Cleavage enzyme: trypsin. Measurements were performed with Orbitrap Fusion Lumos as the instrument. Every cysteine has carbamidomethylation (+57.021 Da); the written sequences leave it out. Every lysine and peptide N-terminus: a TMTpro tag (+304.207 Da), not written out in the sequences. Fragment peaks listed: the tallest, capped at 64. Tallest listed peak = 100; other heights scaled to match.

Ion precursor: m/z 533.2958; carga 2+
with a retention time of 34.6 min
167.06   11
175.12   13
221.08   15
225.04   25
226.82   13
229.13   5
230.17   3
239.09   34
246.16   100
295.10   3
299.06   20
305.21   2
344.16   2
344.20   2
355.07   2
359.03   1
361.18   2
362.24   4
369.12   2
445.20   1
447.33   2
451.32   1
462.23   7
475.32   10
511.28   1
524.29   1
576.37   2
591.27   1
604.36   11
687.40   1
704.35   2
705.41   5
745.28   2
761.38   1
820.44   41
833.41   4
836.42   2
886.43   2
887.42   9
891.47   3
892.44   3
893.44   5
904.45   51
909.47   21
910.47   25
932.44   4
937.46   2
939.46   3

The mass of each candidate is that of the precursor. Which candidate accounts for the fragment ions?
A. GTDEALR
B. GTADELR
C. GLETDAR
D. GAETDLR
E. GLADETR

C; GLETDAR. Count of matched b and y ions: 4 for A, 4 for B, 12 for C, 4 for D and 6 for E.

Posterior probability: 0.99
Marked peaks: y1 = 175.12, y2-NH3 = 229.13, y2 = 246.16, tag ion = 305.21, y3-NH3 = 344.16, y3 = 361.18, b1 = 362.24, y4-NH3 = 445.20, a2 = 447.33, y4 = 462.23, b2 = 475.32, precursor-H2O++ = 524.29, a3 = 576.37, y5 = 591.27, b3 = 604.36, b4-H2O = 687.40, y6 = 704.35, b4 = 705.41, b5 = 820.44, b6 = 891.47